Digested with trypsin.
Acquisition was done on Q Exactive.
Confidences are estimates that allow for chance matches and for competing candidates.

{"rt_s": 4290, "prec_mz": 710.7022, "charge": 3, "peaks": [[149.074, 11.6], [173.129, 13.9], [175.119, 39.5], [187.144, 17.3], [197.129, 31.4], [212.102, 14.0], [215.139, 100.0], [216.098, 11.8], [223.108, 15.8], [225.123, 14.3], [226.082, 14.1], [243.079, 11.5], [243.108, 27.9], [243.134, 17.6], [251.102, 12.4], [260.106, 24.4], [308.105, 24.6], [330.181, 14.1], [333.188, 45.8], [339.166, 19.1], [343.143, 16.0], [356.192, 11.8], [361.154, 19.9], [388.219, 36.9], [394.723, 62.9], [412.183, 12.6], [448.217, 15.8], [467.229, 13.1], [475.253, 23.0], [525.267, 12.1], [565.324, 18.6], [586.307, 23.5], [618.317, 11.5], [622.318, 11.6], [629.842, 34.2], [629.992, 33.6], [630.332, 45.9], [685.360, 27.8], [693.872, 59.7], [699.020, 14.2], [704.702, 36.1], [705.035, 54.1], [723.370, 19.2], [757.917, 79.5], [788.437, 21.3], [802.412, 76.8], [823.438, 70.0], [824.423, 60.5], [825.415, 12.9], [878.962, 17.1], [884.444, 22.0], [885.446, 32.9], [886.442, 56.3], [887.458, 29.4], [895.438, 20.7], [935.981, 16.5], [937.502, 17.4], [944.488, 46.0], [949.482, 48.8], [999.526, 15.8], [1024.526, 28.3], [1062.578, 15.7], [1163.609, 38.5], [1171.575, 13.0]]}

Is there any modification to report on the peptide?
None to report.

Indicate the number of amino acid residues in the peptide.
The peptide is 18 residues long.

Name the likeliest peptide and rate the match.
EINQMKQEILDAIRDSAR
Estimated confidence: 99%
Other possibilities: n/a

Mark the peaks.
y1	175.119
y3	333.188
y4	448.217
y7	788.437
y7(2+)	394.723
y10(2+)	565.324
y11(2+)	629.842
y12(2+)	693.872
y13(2+)	757.917
y14(2+)	823.438
y16(2+)	944.488
y16(3+)	629.992
b2	243.134
y4-NH3(2+)	216.098
y5-H2O	586.307
y8-H2O	885.446
y8-NH3	886.442
y9-NH3	999.526
y12-NH3(2+)	685.360
y15-NH3(2+)	878.962
y16-NH3(2+)	935.981
b2-H2O	225.123
b3-H2O	339.166
b4-H2O	467.229
a2	215.139
parent-H2O(3+)	704.702
parent-NH3(3+)	705.035
int(NQ)	243.108
int(QM)	260.106
int(INQ)	356.192
y16(3+)+i	630.332